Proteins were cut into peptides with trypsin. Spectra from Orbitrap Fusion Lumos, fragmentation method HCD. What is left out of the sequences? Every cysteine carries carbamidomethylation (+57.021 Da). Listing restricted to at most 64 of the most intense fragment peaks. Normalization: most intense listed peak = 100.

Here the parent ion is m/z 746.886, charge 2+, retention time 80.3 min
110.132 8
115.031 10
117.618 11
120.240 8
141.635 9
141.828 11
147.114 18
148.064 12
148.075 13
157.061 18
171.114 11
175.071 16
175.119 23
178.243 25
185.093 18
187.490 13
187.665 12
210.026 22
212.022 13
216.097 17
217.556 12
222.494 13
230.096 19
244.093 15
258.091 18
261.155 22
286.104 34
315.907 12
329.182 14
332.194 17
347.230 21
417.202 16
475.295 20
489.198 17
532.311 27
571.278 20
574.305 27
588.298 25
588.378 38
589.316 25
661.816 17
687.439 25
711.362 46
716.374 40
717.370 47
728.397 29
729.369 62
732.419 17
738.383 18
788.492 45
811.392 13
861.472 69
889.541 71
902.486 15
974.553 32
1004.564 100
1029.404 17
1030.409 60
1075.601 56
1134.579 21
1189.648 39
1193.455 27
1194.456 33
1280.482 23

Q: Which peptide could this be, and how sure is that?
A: LGTSCIETVTVAGGK [99%]

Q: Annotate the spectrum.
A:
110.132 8 ?
115.031 10 ?
117.618 11 ?
120.240 8 ?
141.635 9 ?
141.828 11 ?
147.114 18 y1+
148.064 12 ?
148.075 13 ?
157.061 18 ?
171.114 11 b2+
175.071 16 ?
175.119 23 ?
178.243 25 ?
185.093 18 ?
187.490 13 ?
187.665 12 ?
210.026 22 ?
212.022 13 ?
216.097 17 ?
217.556 12 ?
222.494 13 ?
230.096 19 ?
244.093 15 ?
258.091 18 ?
261.155 22 y3+
286.104 34 ?
315.907 12 ?
329.182 14 ?
332.194 17 y4+
347.230 21 ?
417.202 16 ?
475.295 20 ?
489.198 17 ?
532.311 27 y6+
571.278 20 ?
574.305 27 ?
588.298 25 ?
588.378 38 ?
589.316 25 ?
661.816 17 ?
687.439 25 ?
711.362 46 ?
716.374 40 ?
717.370 47 ?
728.397 29 ?
729.369 62 ?
732.419 17 y8+
738.383 18 prec-NH3++
788.492 45 ?
811.392 13 ?
861.472 69 y9+
889.541 71 ?
902.486 15 ?
974.553 32 y10+
1004.564 100 ?
1029.404 17 ?
1030.409 60 ?
1075.601 56 ?
1134.579 21 y11+
1189.648 39 ?
1193.455 27 ?
1194.456 33 ?
1280.482 23 ?
Apparently also in the isolation window: SSENADTTVLQSIK (2+, m/z 746.88): b2+ 175.071, y3+ 347.230, b5+ 489.198, y6+ 687.439, y7+ 788.492, y8+ 889.541, y9+ 1004.564, y10+ 1075.601, y11+ 1189.648